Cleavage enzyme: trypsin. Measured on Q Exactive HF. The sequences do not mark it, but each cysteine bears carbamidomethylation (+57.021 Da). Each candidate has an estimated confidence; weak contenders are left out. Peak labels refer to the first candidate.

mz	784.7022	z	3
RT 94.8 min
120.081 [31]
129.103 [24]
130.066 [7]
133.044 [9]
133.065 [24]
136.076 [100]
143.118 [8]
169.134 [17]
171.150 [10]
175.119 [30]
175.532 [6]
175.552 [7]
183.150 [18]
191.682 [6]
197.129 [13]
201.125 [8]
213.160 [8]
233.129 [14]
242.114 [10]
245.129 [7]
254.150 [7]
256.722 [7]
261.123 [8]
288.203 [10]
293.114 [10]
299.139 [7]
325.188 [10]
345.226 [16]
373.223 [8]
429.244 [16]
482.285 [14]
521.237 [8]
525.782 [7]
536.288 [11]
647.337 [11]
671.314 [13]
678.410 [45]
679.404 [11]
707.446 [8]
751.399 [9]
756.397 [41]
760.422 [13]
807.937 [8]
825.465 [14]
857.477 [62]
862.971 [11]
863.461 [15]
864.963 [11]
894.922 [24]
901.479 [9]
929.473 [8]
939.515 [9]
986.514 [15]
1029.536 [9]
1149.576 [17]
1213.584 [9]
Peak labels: 136.076 = immonium Y; 678.410 = y6; 120.081 = immonium F; 175.119 = y1; 894.922 = y15++; 345.226 = y3; 482.285 = y4; 233.129 = a2; 825.465 = y7; 288.203 = y2; 133.044 = immonium C(cam); 1213.584 = y10; 939.515 = y8; 261.123 = b2; 254.150 = internal PVG
Interpretation: YPVGFPFDSENCNFPVHGLR (prob. 0.99)
Modifications: only the fixed ones
Chemical formula: C108H150N28O30S
Theoretical neutral mass: 2351.0793 Da
Explained intensity: 39%
Cleavages seen: 10 of 19
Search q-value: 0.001
Measured neutral mass: 2351.085 Da
Order not shown by the fragments: Y1-P2, V3-F5, P6-E10, N11-C12, P15-V16